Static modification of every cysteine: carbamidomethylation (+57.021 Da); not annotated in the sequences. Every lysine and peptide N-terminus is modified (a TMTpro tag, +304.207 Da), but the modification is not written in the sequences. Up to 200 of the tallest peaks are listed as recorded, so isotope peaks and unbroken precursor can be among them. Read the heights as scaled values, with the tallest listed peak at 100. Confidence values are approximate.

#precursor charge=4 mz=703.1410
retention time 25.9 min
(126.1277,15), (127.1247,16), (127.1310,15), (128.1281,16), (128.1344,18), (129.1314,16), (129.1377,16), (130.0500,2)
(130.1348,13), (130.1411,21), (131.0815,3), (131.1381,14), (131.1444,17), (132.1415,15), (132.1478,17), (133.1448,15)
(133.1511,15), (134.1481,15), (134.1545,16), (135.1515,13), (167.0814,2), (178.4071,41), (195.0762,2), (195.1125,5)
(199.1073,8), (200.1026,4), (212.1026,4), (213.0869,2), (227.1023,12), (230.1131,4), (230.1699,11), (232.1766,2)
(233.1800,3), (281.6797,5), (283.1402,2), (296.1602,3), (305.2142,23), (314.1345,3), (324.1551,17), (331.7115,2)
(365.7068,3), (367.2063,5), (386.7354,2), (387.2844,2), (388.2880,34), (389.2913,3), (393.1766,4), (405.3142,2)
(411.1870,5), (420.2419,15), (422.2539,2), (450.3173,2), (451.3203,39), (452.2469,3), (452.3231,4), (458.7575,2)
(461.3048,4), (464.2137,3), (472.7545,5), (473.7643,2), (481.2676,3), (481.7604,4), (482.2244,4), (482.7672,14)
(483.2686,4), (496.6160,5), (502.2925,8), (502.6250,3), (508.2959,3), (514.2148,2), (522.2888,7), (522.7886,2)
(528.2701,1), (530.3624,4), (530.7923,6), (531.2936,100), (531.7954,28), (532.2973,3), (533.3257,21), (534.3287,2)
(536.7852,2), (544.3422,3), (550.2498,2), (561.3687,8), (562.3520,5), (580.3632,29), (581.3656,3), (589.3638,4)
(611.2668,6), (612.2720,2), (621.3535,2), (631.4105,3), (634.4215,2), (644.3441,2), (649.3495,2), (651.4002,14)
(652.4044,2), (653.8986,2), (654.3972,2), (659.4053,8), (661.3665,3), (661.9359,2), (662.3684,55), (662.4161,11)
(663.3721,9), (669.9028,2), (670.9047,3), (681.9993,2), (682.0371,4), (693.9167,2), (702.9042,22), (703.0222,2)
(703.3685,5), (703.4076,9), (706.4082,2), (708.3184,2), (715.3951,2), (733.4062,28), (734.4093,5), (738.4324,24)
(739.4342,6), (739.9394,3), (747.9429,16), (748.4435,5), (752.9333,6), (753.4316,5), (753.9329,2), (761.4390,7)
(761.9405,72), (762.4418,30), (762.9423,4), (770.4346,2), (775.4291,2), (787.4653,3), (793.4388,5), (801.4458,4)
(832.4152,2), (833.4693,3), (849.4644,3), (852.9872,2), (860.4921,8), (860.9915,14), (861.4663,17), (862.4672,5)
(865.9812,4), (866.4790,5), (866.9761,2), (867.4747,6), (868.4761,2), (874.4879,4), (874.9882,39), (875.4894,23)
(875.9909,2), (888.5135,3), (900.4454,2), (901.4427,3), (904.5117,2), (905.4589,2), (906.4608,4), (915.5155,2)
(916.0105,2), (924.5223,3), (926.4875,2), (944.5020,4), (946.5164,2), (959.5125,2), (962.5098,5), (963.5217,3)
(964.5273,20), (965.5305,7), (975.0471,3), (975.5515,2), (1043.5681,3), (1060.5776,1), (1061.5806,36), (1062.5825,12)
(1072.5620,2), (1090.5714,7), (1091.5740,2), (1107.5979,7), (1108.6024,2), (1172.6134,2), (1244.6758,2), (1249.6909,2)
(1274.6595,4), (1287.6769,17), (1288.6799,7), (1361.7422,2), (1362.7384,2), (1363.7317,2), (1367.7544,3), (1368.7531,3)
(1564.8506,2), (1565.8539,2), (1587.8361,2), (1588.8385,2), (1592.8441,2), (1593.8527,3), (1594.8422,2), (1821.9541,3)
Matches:
  DIEAQTQKPEPPESAEK: 0.99
Mods: only the fixed ones
Elemental formula: C104[13C]21H204N24[15N]6O41
Calculated mass: 2808.5327 Da
Share of listed intensity explained: 77%
From protein: Phostensin (PPP1R18, Q6NYC8)
Location: 348-364
Organism: Homo sapiens
Peak labels: 451.3203 -> y1 +K, 580.3632 -> y2 +E, 651.4002 -> y3 +A, 738.4324 -> y4 +S, 867.4747 -> y5 +E, 964.5273 -> y6 +P, 482.7672 -> y6²⁺, 1061.5806 -> y7 +P, 531.2936 -> y7²⁺, 1287.6769 -> y9 +PE, 644.3441 -> y9²⁺, 860.4921 -> y10²⁺ +K, 924.5223 -> y11²⁺ +Q, 975.0471 -> y12²⁺ +T, 420.2419 -> b1 +D, 533.3257 -> b2 +I, 662.3684 -> b3 +E, 733.4062 -> b4 +A, 861.4663 -> b5 +Q, 962.5098 -> b6 +T, 1090.5714 -> b7 +Q, 761.9405 -> b8²⁺ +K, 874.9882 -> b10²⁺ +PE, 562.3520 -> y2-H2O, 281.6797 -> y2-H2O²⁺, 849.4644 -> y5-H2O, 946.5164 -> y6-H2O, 473.7643 -> y6-H2O²⁺, 1043.5681 -> y7-H2O, 522.2888 -> y7-H2O²⁺, 1172.6134 -> y8-H2O, 915.5155 -> y11-H2O²⁺, 715.3951 -> b4-H2O, 944.5020 -> b6-H2O, 1072.5620 -> b7-H2O, 752.9333 -> b8-H2O²⁺, 865.9812 -> b10-H2O²⁺, 866.4790 -> b10-NH3²⁺, 833.4693 -> a5, 1062.5825 -> a7, 195.1125 -> int. PP, 199.1073 -> int. PE-CO, 200.1026 -> int. AQ, 212.1026 -> int. QT-H2O, 227.1023 -> int. PE, 230.1131 -> int. QT, 314.1345 -> int. PES, 324.1551 -> int. PEP, 411.1870 -> int. PPES, 482.2244 -> int. PPESA, 514.2148 -> int. PESAE, 530.3624 -> int. KP, 550.2498 -> int. PEPPE, 561.3687 -> int. QK, 611.2668 -> int. PPESAE, 659.4053 -> int. KPE, 662.4161 -> int. TQK, 787.4653 -> int. QKPE, 305.2142 -> tag ion, 126.1277 -> reporter ion, 127.1247 -> reporter ion, 127.1310 -> reporter ion, 128.1281 -> reporter ion, 128.1344 -> reporter ion, 129.1314 -> reporter ion, 129.1377 -> reporter ion, 130.1348 -> reporter ion, 130.1411 -> reporter ion, 131.1381 -> reporter ion, 131.1444 -> reporter ion, 132.1415 -> reporter ion, 132.1478 -> reporter ion, 133.1448 -> reporter ion, 133.1511 -> reporter ion, 134.1481 -> reporter ion, 134.1545 -> reporter ion, 135.1515 -> reporter ion, 452.3231 -> y1 13C, 483.2686 -> y6²⁺ 13C, 522.7886 -> y7-H2O²⁺ 13C, 531.7954 -> y7²⁺ 13C, 532.2973 -> y7²⁺ 13C2, 534.3287 -> b2 13C, 581.3656 -> y2 13C, 612.2720 -> int. PPESAE 13C, 652.4044 -> y3 13C, 663.3721 -> b3 13C, 734.4093 -> b4 13C, 739.4342 -> y4 13C, 753.4316 -> b8-H2O²⁺ 13C, 753.9329 -> b8-H2O²⁺ 13C2, 762.4418 -> b8²⁺ 13C, 762.9423 -> b8²⁺ 13C2, 860.9915 -> y10²⁺ 13C, 862.4672 -> b5 13C, 866.9761 -> b10-NH3²⁺ 13C, 868.4761 -> y5 13C, 875.4894 -> b10²⁺ 13C, 875.9909 -> b10²⁺ 13C2, 916.0105 -> y11-H2O²⁺ 13C, 963.5217 -> b6 13C, 965.5305 -> y6 13C, 975.5515 -> y12²⁺ 13C, 1091.5740 -> b7 13C, 1288.6799 -> y9 13C

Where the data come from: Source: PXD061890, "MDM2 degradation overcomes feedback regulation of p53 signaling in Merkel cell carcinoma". The biological source of the sample is Homo sapiens. The digesting enzyme was trypsin. Note that the data were acquired on Orbitrap Fusion Lumos with HCD fragmentation.